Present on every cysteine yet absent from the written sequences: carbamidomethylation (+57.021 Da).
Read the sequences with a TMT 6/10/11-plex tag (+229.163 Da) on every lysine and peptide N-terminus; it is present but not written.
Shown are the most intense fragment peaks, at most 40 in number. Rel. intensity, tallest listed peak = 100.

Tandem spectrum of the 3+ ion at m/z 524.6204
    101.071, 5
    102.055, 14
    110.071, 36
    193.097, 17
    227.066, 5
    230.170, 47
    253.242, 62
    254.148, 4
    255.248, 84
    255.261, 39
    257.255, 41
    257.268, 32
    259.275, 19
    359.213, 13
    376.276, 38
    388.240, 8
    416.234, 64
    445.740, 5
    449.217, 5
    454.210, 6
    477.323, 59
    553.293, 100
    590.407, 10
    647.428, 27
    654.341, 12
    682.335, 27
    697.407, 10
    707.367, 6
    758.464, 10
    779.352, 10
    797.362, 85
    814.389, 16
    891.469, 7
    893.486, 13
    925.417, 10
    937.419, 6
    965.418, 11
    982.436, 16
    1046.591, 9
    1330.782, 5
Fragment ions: [(101.07, "imm. Q"), (102.06, "imm. E"), (110.07, "imm. H"), (230.17, "cleaved tag"), (359.21, "b1"), (376.28, "y1"), (416.23, "b2"), (454.21, "b6-H2O++"), (477.32, "y2"), (553.29, "b3"), (590.41, "y3"), (647.43, "y4"), (654.34, "a4"), (682.34, "b4"), (758.46, "y5-NH3"), (779.35, "b5-H2O"), (797.36, "b5"), (925.42, "b6"), (965.42, "b7-NH3"), (982.44, "b7")]
Sequence: EGHEDQGLTK - firm
Mods: only the fixed ones | Elemental formula: C61[13C]8H112N16[15N]2O23 | Theoretical neutral mass: 1570.8357 Da | Mass error: +2.3 ppm | Explained intensity: 60% | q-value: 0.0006

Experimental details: Sample: Cyprinodon variegatus. Sample conditions: run type: fraction series; material: liver; sex: male; TMT mix: 5 ethinyl estradiol 100 ng/L pools and 5 solvent control (DMSO) pools; time: 7 days exposure. enzyme=trypsin. Acquired on LTQ Orbitrap Elite.